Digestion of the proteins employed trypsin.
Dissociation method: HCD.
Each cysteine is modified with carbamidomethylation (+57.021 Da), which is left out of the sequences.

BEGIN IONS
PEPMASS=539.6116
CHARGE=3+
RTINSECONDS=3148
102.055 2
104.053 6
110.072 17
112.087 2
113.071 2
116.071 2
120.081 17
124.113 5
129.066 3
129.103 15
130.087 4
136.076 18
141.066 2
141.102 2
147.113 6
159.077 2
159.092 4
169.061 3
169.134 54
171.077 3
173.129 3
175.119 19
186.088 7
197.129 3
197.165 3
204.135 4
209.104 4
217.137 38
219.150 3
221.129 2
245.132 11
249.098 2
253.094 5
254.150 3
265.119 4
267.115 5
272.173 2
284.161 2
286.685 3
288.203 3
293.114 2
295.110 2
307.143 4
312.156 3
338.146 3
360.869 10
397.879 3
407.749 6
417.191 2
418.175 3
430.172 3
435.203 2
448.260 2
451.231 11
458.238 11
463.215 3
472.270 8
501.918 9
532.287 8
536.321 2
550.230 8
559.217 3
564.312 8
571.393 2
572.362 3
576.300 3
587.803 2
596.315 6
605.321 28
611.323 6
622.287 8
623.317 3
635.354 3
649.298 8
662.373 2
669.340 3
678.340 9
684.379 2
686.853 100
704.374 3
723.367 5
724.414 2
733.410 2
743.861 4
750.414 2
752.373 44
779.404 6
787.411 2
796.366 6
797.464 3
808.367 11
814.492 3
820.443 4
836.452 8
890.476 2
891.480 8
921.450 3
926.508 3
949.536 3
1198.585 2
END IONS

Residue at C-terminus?
The residue is arginine (R).

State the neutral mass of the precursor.
Using (m/z − 1.00728) × 3, the mass is 1615.813 Da.

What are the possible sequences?
LMYEHELEQLRR
Est. probability: 99%

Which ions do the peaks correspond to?
102.055 E immonium; 104.053 M immonium; 110.072 H immonium; 112.087 R-NH3 immonium; 136.076 Y immonium; 175.119 y1; 217.137 a2; 245.132 b2; 265.119 int. YE-CO; 267.115 int. MY-CO; 286.685 y4(2+); 293.114 int. YE; 295.110 int. MY; 407.749 y6(2+); 430.172 int. YEH; 458.238 y10(3+); 472.270 y7(2+); 501.918 y11(3+); 532.287 y8-NH3(2+); 559.217 int. YEHE; 572.362 y4; 596.315 y9-H2O(2+); 605.321 y9(2+); 678.340 y10-NH3(2+); 684.379 y5-NH3; 686.853 y10(2+); 743.861 y11-NH3(2+); 752.373 y11(2+); 797.464 y6-NH3; 814.492 y6; 926.508 y7-NH3